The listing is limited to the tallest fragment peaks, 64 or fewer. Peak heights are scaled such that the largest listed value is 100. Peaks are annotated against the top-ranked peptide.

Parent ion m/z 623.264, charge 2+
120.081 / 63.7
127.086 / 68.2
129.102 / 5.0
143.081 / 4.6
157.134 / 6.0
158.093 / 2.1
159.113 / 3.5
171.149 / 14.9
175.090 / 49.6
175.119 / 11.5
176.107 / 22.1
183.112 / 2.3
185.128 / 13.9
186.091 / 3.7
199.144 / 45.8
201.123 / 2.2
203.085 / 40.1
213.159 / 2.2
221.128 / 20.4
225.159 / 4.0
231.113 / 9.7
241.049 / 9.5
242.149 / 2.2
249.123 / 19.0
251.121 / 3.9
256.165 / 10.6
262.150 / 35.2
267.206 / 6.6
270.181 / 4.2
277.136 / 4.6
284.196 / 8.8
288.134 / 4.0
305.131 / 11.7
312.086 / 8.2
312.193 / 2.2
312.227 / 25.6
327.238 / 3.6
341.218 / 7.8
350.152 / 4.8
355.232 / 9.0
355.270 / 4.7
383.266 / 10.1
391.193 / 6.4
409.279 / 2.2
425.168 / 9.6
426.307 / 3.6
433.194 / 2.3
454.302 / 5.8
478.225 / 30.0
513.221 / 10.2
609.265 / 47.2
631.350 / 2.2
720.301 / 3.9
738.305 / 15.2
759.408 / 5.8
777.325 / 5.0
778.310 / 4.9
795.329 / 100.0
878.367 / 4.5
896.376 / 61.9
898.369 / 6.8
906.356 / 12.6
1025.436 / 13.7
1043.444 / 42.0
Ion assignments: 175.119 is y1 +R, 262.150 is y2 +S, 391.193 is y3 +E, 478.225 is y4 +S, 609.265 is y5 +M, 738.305 is y6 +E, 795.329 is y7 +G, 896.376 is y8 +T, 1043.444 is y9 +F, 203.085 is b2 +AM, 350.152 is b3 +F, 158.093 is y1-NH3, 720.301 is y6-H2O, 777.325 is y7-H2O, 878.367 is y8-H2O, 1025.436 is y9-H2O, 513.221 is y9-H2O^2+, 433.194 is b4-H2O, 175.090 is a2, 221.128 is internal-FT-CO, 231.113 is internal-FT-H2O, 249.123 is internal-FT, 120.081 is Imm-F
Peptide: AMFTGEMSESR
Match probability: 0.99
PTMs: none; Elemental formula: C50H80N14O19S2; Intensity explained: 61%; From protein: Kelch-like protein 2 (KLHL2, O95198); Taxon: Homo sapiens; Precursor neutral mass: 1244.513 Da; Stretches of unproven order: A1-M2

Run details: Taxon: Homo sapiens. Precursor fragmentation: HCD.